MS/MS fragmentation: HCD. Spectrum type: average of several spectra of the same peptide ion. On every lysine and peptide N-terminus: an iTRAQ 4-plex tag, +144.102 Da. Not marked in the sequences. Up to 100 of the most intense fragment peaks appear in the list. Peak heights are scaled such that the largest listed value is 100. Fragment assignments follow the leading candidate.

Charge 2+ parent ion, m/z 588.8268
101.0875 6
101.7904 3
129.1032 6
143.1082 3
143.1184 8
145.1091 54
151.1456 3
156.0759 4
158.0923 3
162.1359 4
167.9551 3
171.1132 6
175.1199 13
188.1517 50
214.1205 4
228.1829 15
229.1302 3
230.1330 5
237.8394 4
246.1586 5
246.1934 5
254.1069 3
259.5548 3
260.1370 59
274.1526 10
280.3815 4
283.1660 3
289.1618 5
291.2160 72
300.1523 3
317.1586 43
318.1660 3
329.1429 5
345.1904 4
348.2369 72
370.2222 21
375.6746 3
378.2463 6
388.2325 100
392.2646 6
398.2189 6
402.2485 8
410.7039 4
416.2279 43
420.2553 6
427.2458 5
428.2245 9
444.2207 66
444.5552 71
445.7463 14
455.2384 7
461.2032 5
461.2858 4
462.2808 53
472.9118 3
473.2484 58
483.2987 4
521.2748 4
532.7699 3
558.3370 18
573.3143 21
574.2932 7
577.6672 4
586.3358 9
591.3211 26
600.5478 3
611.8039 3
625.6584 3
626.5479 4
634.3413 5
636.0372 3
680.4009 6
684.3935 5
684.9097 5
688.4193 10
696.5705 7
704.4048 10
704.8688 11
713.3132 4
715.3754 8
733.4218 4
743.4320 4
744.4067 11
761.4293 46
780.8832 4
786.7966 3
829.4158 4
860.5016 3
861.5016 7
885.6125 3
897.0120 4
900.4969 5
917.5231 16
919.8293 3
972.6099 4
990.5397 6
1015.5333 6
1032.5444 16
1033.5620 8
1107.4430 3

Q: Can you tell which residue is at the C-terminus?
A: K, lysine.

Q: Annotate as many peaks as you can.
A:
y1 +K: 291.2160
y2 +G: 348.2369
y3 +N: 462.2808
y4 +E: 591.3211
y5 +L: 704.4048
y6 +G: 761.4293
y7 +V: 860.5016
y8 +G: 917.5231
b1 +D: 260.1370
b2 +G: 317.1586
b3 +V: 416.2279
b4 +G: 473.2484
b5 +L: 586.3358
b6 +E: 715.3754
b7 +N: 829.4158
y4-H2O: 573.3143
y4-NH3: 574.2932
y6-NH3: 744.4067
y8-NH3: 900.4969
b3-H2O: 398.2189
b4-H2O: 455.2384
a2: 289.1618
a3: 388.2325
a5: 558.3370
int(GL-CO): 143.1184
int(GL): 171.1132
int(GVG): 214.1205
int(GLE): 300.1523
intact tag: 145.1091
b2 M+1: 318.1660

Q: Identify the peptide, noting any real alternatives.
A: DGVGLENGK, firm

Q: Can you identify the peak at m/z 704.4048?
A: The annotation at m/z 704.4048 is y5, which stands for the last 5 residues (LENGK), charge 1+.